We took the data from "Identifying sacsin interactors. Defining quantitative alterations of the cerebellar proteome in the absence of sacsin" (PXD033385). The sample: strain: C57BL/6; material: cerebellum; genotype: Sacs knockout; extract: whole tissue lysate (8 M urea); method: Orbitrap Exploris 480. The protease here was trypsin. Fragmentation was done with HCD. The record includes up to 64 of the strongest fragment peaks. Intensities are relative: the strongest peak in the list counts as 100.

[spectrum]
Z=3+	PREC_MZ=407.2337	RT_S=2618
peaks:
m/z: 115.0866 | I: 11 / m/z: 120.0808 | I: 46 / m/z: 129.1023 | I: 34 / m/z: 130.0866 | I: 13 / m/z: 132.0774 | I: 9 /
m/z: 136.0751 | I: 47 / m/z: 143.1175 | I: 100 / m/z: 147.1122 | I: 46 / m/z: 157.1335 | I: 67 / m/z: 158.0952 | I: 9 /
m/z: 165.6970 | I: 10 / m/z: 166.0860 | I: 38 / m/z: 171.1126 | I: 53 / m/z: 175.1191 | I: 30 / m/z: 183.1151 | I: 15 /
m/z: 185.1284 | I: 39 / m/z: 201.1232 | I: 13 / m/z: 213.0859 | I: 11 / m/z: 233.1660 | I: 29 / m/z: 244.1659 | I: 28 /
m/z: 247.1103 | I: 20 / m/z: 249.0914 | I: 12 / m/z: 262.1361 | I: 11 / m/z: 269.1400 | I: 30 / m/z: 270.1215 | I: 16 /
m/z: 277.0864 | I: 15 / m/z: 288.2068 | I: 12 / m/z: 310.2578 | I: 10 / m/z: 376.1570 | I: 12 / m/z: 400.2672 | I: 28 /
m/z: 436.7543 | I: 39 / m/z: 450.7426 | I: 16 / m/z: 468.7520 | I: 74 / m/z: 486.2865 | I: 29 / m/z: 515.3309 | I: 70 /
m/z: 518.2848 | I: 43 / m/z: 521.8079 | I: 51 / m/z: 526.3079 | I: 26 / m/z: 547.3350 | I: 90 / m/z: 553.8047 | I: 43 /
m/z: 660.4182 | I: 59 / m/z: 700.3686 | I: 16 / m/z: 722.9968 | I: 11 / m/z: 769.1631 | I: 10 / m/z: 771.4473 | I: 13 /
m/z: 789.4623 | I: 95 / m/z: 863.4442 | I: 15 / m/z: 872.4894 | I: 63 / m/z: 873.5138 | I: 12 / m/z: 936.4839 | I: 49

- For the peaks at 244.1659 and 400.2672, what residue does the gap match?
  The step is 156.1013; arginine (R) has residue mass 156.1011 and matches it.

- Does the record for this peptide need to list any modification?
  Yes, specifically oxidation on M4.

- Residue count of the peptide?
  The peptide is 10 residues long.

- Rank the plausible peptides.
  IAVM(ox)ELFRPK
Probability correct: 99%

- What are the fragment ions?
  147.1122: y1, 244.1659: y2, 400.2672: y3, 547.3350: y4, 660.4182: y5, 789.4623: y6, 468.7520: y7²⁺, 518.2848: y8²⁺, 553.8047: y9²⁺, 185.1284: b2, 129.1023: y1-H2O, 130.0866: y1-NH3, 771.4473: y6-H2O, 436.7543: y7-CH4SO²⁺, 486.2865: y8-CH4SO²⁺, 521.8079: y9-CH4SO²⁺, 157.1335: a2, 143.1175: AV-CO internal, 171.1126: AV internal, 247.1103: VM(ox) internal, 249.0914: M(ox)E-CO internal, 277.0864: M(ox)E internal, 120.0808: immonium F